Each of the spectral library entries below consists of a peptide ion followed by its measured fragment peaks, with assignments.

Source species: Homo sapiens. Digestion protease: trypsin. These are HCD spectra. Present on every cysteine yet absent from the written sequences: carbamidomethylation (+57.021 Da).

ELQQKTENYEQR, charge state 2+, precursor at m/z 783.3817
101.071 8 imm. Q
129.103 5
175.119 7 y1
197.128 2
210.053 4
215.140 6 a2
225.123 4 b2-18
239.150 2
240.098 1
240.135 3
243.135 2 b2
257.125 5 int. QQ
257.161 2 int. QK
302.364 1
303.177 11 y2
353.182 9 b3-18
367.209 1
370.208 2 int. LQQ
371.194 6 b3
388.219 3
415.715 3
430.290 3
432.220 4 y3
481.241 3 b4-18
499.250 3 b4
534.259 2 y8^2
589.283 2 y9-18^2
589.778 5 y9-17^2
595.285 3 y4
598.289 4 y9^2
623.793 1
624.295 3
644.804 2
645.298 3
653.314 10 y10-18^2
653.810 17 y10-17^2
662.320 6 y10^2
707.819 1
708.320 3
709.328 8 y5
710.347 2 y11-17^2
718.859 6 y11^2
728.393 2 b6
737.829 2
742.330 1
742.832 1
750.839 34
751.339 100
752.854 1
765.359 3
765.863 9
774.376 40 parent-18^2
838.373 8 y6
839.386 2
939.417 28 y7
1067.514 15 y8
1178.551 3 y9-17
1195.574 11 y9
1323.627 2 y10
Probability correct: 0.99

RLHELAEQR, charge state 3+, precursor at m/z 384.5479
83.061 3
84.045 23 imm. E-18
84.081 22
86.097 47 imm. L/I
101.071 8 imm. Q
102.055 44 imm. E
110.071 100 imm. H
112.087 9 imm. R-17
115.087 12
129.102 26
130.086 8
147.113 9
157.109 6 y1-18
158.092 8 y1-17
175.119 30 y1
183.112 3
183.149 6
190.132 30
195.087 7
195.125 5 b3-18^2
197.128 3
204.129 22 b3^2
211.143 3
215.139 4
219.657 3
225.098 8
230.114 2
242.197 3 a2
254.161 6
254.653 13
268.650 31 b4^2
270.191 11 b2
275.694 8
286.151 6 y2-17
302.189 3
303.177 30 y2
311.195 9
315.203 19
325.192 8 b5^2
325.228 7
326.698 3
347.204 3
359.203 26
360.713 3 b6^2
375.224 15
378.543 3 parent-18^3
378.878 8
379.253 5 a3
382.254 5
389.242 3 b3-18
407.250 37 b3
426.231 3
432.220 17 y3
472.251 6
474.229 2
503.256 49 y4
536.294 28 b4
541.807 3
543.361 11
573.294 3
616.340 19 y5
630.392 20
640.374 3
745.375 7
Probability correct: 0.99

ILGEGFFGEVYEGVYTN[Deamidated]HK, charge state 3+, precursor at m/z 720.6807
120.081 37 imm. F
129.102 28 y1-18
130.086 8 y1-17
136.039 8
136.076 71 imm. Y
147.113 22 y1
156.077 11
175.119 16
177.102 13 int. GF-28
183.113 7
187.072 24 int. GE
199.181 93 a2
205.097 11 int. GF
213.098 38
225.098 9
227.102 9
227.175 19 b2
244.093 18 int. GEG
260.197 9
265.118 11 int. YT
266.161 27 y2-18
284.172 100 y2
284.196 7 b3
286.140 15 int. GEV
289.118 10
293.114 8 int. YE
295.145 12 int. FF
334.140 18 int. EGF
336.132 7
345.155 8
352.165 10 int. GFF
360.167 15
363.165 17
381.187 15 y3-18
391.162 16 int. GEGF
399.199 30 y3
405.213 9
421.209 8 int. GVYT
449.201 10 int. GEVY
482.236 10 y4-18
500.247 21 y4
510.233 12
517.204 7 int. YTN[Deamidated]H
520.218 10
619.823 8
627.291 7
645.299 22 y5-18
663.311 31 y5
677.342 20
801.389 20 y7-18
819.403 32 y7
828.340 8
930.431 21 y8-18
944.503 8
948.444 26 y8
950.466 7 b9
1049.528 8 b10
1093.499 11 y9-18
1111.500 19 y9
1112.518 9
1210.579 9 y10
1378.631 13 y12-18
1396.639 20 y12
1543.697 10 y13
Probability correct: 0.99

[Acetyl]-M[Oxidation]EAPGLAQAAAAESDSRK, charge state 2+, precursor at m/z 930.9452
121.533 2
129.102 5 y1-18
175.120 3
190.053 34 b1
202.464 2
236.176 2
240.171 4
255.098 4 b2-64
268.163 3 int. PGL
272.172 3
302.360 12
319.096 58 b2
326.133 3 b3-64
339.202 15 int. APGL
375.633 2
390.133 39 b3
390.247 14 y3
393.310 3
431.520 2
467.263 9 int. PGLAQ
538.298 4 int. PGLAQA
544.208 5 b5
592.304 10 y5
602.804 3 y12^2
609.338 4
657.294 5 b6
680.386 5
693.821 2
721.352 5 y6
723.332 27
728.334 5 b7
736.379 100 y15^2
738.380 2
771.899 27 y16^2
792.387 13 y7
834.450 29
836.414 15 y17^2
863.425 14 y8
867.477 4
882.419 3
882.937 9
891.441 4
898.942 71 parent-64^2
912.472 3
913.445 4
921.437 5
921.944 18 parent-18^2
922.434 10 parent-17^2
927.423 3 b9
934.463 15 y9
1005.494 13 y10
1133.560 17 y11
1204.588 31 y12
1471.750 63 y15
Probability correct: 0.99

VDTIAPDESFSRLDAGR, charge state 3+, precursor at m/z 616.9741
110.071 4
120.081 4 imm. F
129.103 7
136.076 4
147.112 3
169.098 4 int. AP
169.133 3
171.112 3
173.128 3
175.119 5 y1
187.108 8 a2
187.144 11 int. TI-28
197.128 4 int. TI-18
201.123 5
209.643 2
215.103 14 b2
215.139 7 int. TI
217.081 3 int. DT
268.165 2 int. TIA-18
284.160 3
286.176 2 int. TIA
298.141 10 b3-18
303.178 18 y3
312.156 4 int. DTI-18
316.151 16 b3
330.166 3 int. DTI
383.234 6
387.187 3
401.195 4
411.225 5 b4-18
429.240 3
450.552 7
474.230 3
482.261 3 b5-18
504.766 4 y9^2
510.754 3
539.607 3
566.780 2
569.287 19 y10^2
577.952 2
607.313 2
607.817 3
608.301 2
610.317 5
610.978 3
626.798 6 y11^2
633.328 3
666.325 3 y12-18^2
666.814 3 y12-17^2
675.326 100 y12^2
702.331 4 y13-17^2
710.845 100 y13^2
746.400 2
747.407 3
767.386 26 y14^2
817.911 32 y15^2
827.494 2
866.420 7 y16-18^2
875.424 19 y16^2
946.497 2
960.508 3
1035.500 3
1047.470 4
1118.510 4
Probability correct: 0.99